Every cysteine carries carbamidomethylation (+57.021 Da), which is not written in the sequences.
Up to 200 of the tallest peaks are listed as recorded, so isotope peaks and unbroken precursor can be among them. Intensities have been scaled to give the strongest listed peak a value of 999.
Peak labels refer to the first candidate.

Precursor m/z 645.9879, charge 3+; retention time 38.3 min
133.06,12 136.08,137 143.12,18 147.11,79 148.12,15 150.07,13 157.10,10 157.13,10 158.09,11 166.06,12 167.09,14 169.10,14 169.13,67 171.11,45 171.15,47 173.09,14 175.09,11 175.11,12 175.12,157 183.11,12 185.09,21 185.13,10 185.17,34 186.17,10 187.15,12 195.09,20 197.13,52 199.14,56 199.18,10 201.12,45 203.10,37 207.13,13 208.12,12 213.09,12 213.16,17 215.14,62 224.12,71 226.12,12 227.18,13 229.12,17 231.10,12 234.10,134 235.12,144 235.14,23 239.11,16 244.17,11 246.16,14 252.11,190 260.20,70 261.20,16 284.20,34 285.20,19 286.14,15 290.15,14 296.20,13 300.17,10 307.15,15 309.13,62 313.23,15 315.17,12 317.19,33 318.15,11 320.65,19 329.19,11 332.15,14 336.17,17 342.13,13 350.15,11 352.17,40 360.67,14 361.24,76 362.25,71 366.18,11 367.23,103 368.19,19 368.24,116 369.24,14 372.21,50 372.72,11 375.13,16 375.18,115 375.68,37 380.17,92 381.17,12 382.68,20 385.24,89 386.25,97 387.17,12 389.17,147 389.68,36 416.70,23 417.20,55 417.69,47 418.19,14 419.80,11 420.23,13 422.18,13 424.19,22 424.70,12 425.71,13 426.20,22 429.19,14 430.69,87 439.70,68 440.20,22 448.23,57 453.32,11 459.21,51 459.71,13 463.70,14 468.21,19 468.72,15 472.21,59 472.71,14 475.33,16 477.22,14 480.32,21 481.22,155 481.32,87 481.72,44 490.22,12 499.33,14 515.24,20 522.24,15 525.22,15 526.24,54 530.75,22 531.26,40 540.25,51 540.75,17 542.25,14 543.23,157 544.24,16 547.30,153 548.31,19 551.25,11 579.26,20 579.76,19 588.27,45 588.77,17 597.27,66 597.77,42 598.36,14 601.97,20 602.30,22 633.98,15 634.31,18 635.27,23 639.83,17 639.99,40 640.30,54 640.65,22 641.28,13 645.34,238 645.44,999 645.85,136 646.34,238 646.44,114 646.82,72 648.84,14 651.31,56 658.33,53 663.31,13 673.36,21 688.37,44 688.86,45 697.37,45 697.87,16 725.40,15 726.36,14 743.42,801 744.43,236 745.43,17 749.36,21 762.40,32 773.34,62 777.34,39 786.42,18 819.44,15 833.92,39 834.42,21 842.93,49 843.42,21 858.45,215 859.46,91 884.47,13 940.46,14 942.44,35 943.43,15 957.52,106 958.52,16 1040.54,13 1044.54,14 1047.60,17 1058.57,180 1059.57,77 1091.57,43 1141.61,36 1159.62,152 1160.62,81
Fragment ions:
- y7, 743.42
- y7+i, 744.43
- y8, 858.45
- b3, 252.11
- y10, 1058.57
- y1, 175.12
- b6, 543.23
- b10-18^2, 481.22
- y5, 547.30
- y11, 1159.62
- b8^2, 389.17
- PH internal, 235.12
- imm Y, 136.08
- b3-18, 234.10
- y9, 957.52
- b5, 380.17
- y8+i, 859.46
- b9-18^2, 430.69
- y11+i, 1160.62
- y10+i, 1059.57
- a3, 224.12
- b9^2, 439.70
- PV-28 internal, 169.13
- b12^2, 597.27
- b4, 309.13
- y4, 448.23
- PHTTVD internal, 651.31
- VV internal, 199.14
- TTVD internal, 417.20
- PV internal, 197.13
- y7^2, 372.21
- y16^2, 842.93
- VV-28 internal, 171.15
- y13-18^2+i, 688.86
- TV internal, 201.12
- b12-18^2, 588.27
- y13^2, 697.37
- b10-18^2+i, 481.72
- y13-18^2, 688.37
- b12^2+i, 597.77
- prec-18^3, 639.99
- a5, 352.17
- b8, 777.34
- y16-18^2, 833.92
- TT internal, 203.10
- y11-18, 1141.61
- b8^2+i, 389.68
- y3, 317.19
- b11-18^2, 530.75
- b9^2+i, 440.20
- y16-18^2+i, 834.42
- DP-28 internal, 185.09
- GH internal, 195.09
- a6, 515.24
- y5+i, 548.31
- b7^2, 320.65
- b12-18^2+i, 588.77
- PHT internal, 336.17
- y7+2i, 745.43
- y12-18^2, 639.83
- b6+i, 544.24
- y9+i, 958.52
- HT internal, 239.11
- b6-18, 525.22
- y12^2, 648.84
- HGAY internal, 429.19
- y2, 246.16
- GH-28 internal, 167.09
- PH-28 internal, 207.13
- PVV internal, 296.20
- TV-18 internal, 183.11
- DP internal, 213.09
- TT-28 internal, 175.11
- b5+i, 381.17
- b10^2, 490.22
- y7^2+i, 372.72
- y1-17, 158.09
- PHT-18 internal, 318.15
- y3-17, 300.17
Proposed sequence: GGHGAYPHTTVDPVVMAAR (99%)
Mass error: -0.1 ppm
Share of listed intensity explained: 53%
Protein match: M20 (Carboxypeptidase Ss1) subfamily protein (MXAN_5097, Q1D272)
Residues: 229-247
Taxon: Myxococcus xanthus
Observed mass: 1934.942 Da

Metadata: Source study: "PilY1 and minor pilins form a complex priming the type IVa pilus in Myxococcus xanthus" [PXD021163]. The biological source of the sample is Myxococcus xanthus DK 1622. Recorded for this sample: strain: DK1622 derivative. Protease: trypsin. Which instrument? Q Exactive.